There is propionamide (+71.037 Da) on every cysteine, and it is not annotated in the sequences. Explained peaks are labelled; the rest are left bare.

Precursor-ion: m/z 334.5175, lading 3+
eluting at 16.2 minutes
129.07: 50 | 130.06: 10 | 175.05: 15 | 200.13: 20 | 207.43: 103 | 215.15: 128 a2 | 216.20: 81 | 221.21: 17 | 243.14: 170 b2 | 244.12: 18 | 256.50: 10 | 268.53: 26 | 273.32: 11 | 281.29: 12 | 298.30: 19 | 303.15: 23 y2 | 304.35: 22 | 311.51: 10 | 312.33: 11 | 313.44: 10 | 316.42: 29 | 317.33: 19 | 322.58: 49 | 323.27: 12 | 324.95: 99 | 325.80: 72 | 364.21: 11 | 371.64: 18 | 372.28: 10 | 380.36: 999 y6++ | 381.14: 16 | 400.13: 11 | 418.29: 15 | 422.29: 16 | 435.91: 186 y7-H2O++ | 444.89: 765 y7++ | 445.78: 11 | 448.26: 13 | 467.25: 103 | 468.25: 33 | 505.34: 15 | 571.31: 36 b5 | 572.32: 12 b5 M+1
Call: IEVNDQKR (prob. 0.99)
Mods: none
Monoisotopic mass: 1000.5302 Da
Intensity explained: 70%
Bond coverage: 4 of 7
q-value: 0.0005
Protein: Cysteine--tRNA ligase (cysS, Q18CD5)
Neutral mass: 1000.531 Da
Stretches of unproven order: V3-D5, K7-R8

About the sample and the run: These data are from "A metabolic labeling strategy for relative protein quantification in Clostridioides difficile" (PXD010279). The origin of the sample is Clostridioides difficile 630. Experimental condition: strain: 630Δerm; material: cells; extract: cytosolic protein fraction; medium: brain heart infusion (BHI) complex medium; time: late exponential phase; internal standard: 15N-labelled cells grown on 15N-CDCM. Cleavage enzyme: trypsin. Acquired on LTQ Orbitrap Velos with CID. The fragment scans are low resolution (about ±0.5 m/z).